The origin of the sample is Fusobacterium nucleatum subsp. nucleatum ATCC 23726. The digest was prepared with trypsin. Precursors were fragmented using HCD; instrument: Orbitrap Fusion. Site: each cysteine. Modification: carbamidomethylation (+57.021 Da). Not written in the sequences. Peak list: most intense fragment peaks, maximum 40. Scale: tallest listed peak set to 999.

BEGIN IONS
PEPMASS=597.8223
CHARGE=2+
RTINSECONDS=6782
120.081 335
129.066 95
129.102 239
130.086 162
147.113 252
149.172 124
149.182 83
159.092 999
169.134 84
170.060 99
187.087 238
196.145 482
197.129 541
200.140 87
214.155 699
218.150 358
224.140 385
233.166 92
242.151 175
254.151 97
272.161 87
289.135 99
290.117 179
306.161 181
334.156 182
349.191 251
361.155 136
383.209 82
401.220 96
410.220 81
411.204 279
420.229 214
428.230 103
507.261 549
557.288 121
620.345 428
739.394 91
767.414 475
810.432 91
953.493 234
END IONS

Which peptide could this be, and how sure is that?
QLWFISAMAK
Estimated confidence: 0.99

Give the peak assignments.
W immonium at 159.092, a2+ at 214.155, y5+ at 507.261, y7+ at 767.414, y6+ at 620.345, b2-H2O+ at 224.140, y2+ at 218.150, F immonium at 120.081, b3-NH3+ at 411.204, y1+ at 147.113, y3+ at 349.191, y1-H2O+ at 129.102, y8+ at 953.493, y4+ at 420.229, WF internal at 334.156, WF-CO internal at 306.161, SAM internal at 290.117, b2+ at 242.151, y1-NH3+ at 130.086, SAMA internal at 361.155, b4-H2O+ at 557.288, b3+ at 428.230, ISA-H2O internal at 254.151, y2-H2O+ at 200.140, ISA internal at 272.161, b3-H2O+ at 410.220

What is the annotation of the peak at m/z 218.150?
That's y2+ at m/z 218.150, in other words the last 2 residues (AK), charge 1+.